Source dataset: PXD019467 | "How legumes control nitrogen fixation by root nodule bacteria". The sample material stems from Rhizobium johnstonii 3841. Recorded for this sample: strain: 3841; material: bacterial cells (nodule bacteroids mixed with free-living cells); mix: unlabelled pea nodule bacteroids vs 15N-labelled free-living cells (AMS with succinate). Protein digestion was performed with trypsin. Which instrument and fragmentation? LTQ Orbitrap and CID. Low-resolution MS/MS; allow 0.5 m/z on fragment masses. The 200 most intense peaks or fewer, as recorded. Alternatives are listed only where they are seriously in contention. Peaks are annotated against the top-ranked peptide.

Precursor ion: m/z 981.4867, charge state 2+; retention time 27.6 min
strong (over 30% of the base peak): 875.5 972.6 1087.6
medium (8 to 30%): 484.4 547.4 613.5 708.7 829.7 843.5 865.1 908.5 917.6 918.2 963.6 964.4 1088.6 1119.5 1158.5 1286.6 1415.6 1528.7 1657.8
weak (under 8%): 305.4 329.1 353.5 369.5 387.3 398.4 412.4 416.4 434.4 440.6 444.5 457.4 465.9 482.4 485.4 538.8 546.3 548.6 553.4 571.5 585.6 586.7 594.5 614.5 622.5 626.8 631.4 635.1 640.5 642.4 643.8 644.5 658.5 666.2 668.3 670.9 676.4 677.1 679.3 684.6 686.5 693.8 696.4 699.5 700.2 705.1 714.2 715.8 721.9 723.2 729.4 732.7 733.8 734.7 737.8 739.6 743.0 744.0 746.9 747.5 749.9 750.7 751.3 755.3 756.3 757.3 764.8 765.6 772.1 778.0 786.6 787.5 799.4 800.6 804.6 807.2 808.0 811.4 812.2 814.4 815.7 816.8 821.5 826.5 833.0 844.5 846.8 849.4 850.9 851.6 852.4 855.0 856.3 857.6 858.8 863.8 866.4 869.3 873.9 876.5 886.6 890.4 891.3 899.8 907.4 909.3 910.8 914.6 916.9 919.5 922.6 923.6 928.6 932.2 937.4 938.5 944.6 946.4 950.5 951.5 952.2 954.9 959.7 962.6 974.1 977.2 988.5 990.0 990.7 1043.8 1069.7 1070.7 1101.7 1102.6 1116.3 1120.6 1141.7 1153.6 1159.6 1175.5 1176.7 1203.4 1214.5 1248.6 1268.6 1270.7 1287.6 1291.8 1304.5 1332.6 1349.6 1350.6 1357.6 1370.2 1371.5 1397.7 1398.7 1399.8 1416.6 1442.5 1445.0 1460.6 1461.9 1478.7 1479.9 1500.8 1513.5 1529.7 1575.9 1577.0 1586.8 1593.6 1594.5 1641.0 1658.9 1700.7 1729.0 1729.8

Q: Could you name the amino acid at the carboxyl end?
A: K (lysine).

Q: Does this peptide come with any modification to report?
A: No modifications to list.

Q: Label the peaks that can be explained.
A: 434.4 -> y_4, 547.4 -> y_5, 676.4 -> y_6, 804.6 -> y_7, 875.5 -> y_8, 1119.5 -> y_10, 1248.6 -> y_11, 1349.6 -> y_12, 1478.7 -> y_13, 484.4 -> b_4, 613.5 -> b_5, 843.5 -> b_7, 1087.6 -> b_9, 1158.5 -> b_10, 1286.6 -> b_11, 1415.6 -> b_12, 708.7 -> b_12 2+, 1528.7 -> b_13, 1657.8 -> b_14, 829.7 -> b_14 2+, 1729.0 -> b_15, 865.1 -> b_15 2+, 908.5 -> b_16 2+, 1101.7 -> y_10-H2O, 1460.6 -> y_13-H2O, 1397.7 -> b_12-H2O, 686.5 -> a_6, 972.6 -> precursor-H2O 2+, 485.4 -> b_4 iso1, 548.6 -> y_5 iso1, 614.5 -> b_5 iso1, 844.5 -> b_7 iso1, 876.5 -> y_8 iso1, 1088.6 -> b_9 iso1, 1102.6 -> y_10-H2O iso1, 1120.6 -> y_10 iso1, 1159.6 -> b_10 iso1, 1287.6 -> b_11 iso1, 1350.6 -> y_12 iso1, 1416.6 -> b_12 iso1, 1479.9 -> y_13 iso1, 1529.7 -> b_13 iso1, 1658.9 -> b_14 iso1, 1729.8 -> b_15 iso1

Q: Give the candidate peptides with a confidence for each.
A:
  VLRDETEEDAKEIEASK | 99%

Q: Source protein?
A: Succinate--CoA ligase [ADP-forming] subunit beta (sucC, Q1MAW1), residues 241 to 257.

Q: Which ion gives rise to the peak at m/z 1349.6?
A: The peak at m/z 1349.6 comes from y_12, that is, the last 12 residues (TEEDAKEIEASK), charge 1+.